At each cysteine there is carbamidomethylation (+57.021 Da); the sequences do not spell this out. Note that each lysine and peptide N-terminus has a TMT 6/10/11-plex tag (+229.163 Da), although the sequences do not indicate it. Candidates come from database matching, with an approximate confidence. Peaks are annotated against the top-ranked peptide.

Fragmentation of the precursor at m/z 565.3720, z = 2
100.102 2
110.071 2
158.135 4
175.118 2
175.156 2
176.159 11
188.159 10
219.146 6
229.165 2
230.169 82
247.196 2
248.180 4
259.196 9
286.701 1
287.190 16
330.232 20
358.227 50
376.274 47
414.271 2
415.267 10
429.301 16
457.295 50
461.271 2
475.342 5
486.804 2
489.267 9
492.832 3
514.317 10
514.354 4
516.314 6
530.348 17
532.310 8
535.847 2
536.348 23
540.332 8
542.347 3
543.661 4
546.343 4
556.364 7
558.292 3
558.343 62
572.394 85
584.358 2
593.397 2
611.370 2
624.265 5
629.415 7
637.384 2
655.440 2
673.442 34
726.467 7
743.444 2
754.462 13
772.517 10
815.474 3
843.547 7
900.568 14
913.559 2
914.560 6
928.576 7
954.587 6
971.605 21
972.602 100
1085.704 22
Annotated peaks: {"376.274": "y1+", "475.342": "y2+", "572.394": "y3+", "673.442": "y4+", "772.517": "y5+", "843.547": "y6+", "287.190": "b1+", "358.227": "b2+", "457.295": "b3+", "558.343": "b4+", "754.462": "b6+", "540.332": "b4-H2O+", "637.384": "b5-H2O+", "259.196": "a1+", "330.232": "a2+", "429.301": "a3+", "530.348": "a4+", "726.467": "a6+", "556.364": "precursor-H2O++", "230.169": "intact tag"}
Peptide call: GAVTPVK
Chance of being right: 0.99
Other candidates: nothing close
PTMs: only the fixed ones | Formula: C46[13C]8H94N10[15N]2O13 | Calculated mass: 1128.7272 Da | Precursor mass error: +2.0 ppm | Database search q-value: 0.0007 | Source protein: Counting factor associated protein D (NEMVEDRAFT_v1g185623, A7S4P4) | Location: 339-345 | Measured neutral mass: 1128.729 Da | Stretches of unproven order: none

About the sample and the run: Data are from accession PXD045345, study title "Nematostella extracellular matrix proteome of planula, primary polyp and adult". Species of origin: Nematostella vectensis. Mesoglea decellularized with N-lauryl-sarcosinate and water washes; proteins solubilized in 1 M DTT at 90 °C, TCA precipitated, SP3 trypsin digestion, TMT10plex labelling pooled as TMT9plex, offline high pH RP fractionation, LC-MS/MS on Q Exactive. Recorded for this sample: material: decellularized mesoglea (extracellular matrix). Digestion protease: trypsin. Instrument = Q Exactive.